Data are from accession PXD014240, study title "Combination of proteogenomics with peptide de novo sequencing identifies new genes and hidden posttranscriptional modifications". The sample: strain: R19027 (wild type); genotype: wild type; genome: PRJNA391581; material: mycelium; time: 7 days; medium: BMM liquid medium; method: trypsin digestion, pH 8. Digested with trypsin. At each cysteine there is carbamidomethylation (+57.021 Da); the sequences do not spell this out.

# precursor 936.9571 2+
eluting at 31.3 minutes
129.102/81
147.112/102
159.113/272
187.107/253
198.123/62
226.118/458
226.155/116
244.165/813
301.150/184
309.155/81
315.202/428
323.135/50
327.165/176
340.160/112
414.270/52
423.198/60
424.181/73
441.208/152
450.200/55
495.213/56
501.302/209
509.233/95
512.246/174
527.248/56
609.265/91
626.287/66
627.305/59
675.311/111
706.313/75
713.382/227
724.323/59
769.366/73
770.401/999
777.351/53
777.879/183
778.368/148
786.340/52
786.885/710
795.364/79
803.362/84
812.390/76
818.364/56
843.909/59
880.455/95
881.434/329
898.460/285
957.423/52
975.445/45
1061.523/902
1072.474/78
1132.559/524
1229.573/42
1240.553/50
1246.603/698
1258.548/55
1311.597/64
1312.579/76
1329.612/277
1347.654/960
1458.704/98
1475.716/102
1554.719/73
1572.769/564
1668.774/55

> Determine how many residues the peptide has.
Residue count: 18.

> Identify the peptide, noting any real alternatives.
SVNPQTNAYQGPDSVAPK (very strong, 99%)

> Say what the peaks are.
770.401 y8
1347.654 y13
1061.523 y10
244.165 y2
786.885 y15^2
1246.603 y12
1572.769 y15
1132.559 y11
226.118 internal PQ
315.202 y3
881.434 y9-NH3
898.460 y9
159.113 a2
187.107 b2
713.382 y7
501.302 y5
301.150 b3
777.879 y15-H2O^2
327.165 internal PQT
512.246 internal PQTNA
441.208 internal NPQT
778.368 y15-NH3^2
226.155 y2-H2O
340.160 internal NPQ
675.311 internal PQTNAY
1475.716 y14
147.112 y1
509.233 b5-NH3
880.455 y9-H2O
129.102 y1-H2O
309.155 internal PQT-H2O
795.364 b8-NH3
812.390 b8
198.123 internal PQ-CO
724.323 b7-NH3
627.305 b6
843.909 y16^2
450.200 internal TNAY
414.270 y4
1240.553 b12-NH3
975.445 b9
1229.573 y12-NH3

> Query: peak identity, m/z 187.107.
m/z 187.107 is due to b2, that is, the first 2 residues (SV), charge 1+.

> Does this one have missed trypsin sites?
The peptide contains none.

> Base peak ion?
The peak at m/z 770.401 comes from y8, that is, the last 8 residues (GPDSVAPK), charge 1+.